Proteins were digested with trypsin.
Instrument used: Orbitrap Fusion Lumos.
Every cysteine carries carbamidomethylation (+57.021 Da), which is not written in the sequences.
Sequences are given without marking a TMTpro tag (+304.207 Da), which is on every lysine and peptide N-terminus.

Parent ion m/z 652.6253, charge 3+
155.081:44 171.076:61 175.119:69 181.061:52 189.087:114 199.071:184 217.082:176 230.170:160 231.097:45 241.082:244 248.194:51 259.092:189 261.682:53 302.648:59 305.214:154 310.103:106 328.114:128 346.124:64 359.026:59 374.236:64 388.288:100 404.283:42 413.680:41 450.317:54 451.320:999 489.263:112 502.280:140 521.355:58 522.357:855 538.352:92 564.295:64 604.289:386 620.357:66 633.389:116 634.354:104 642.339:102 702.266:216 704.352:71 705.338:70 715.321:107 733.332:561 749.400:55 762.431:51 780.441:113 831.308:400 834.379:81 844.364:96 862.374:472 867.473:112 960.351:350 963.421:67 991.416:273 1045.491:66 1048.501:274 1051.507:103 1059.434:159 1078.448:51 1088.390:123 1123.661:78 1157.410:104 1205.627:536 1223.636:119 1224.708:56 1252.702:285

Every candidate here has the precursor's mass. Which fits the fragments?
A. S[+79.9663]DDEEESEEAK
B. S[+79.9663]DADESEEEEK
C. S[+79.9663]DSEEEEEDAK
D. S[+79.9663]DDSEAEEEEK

Chosen: A (S[+79.9663]DDEEESEEAK). Matches among the b and y ions: 8 for A, 1 for B, 3 for C and 2 for D.

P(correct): 0.99
Labelled peaks:
mz,ion
189.09,internal-ES-CO
199.07,internal-ES-H2O
217.08,internal-ES
231.10,internal-EE-CO
241.08,internal-EE-H2O
259.09,internal-EE
261.68,y2++
305.21,tag ion
328.11,internal-EES-H2O
346.12,internal-EES
451.32,y1
489.26,b2-H3PO4
522.36,y2
604.29,b3-H3PO4
633.39,y3-H2O
702.27,b3
733.33,b4-H3PO4
762.43,y4-H2O
780.44,y4
831.31,b4
862.37,b5-H3PO4
867.47,y5
960.35,b5
991.42,b6-H3PO4
1078.45,b7-H3PO4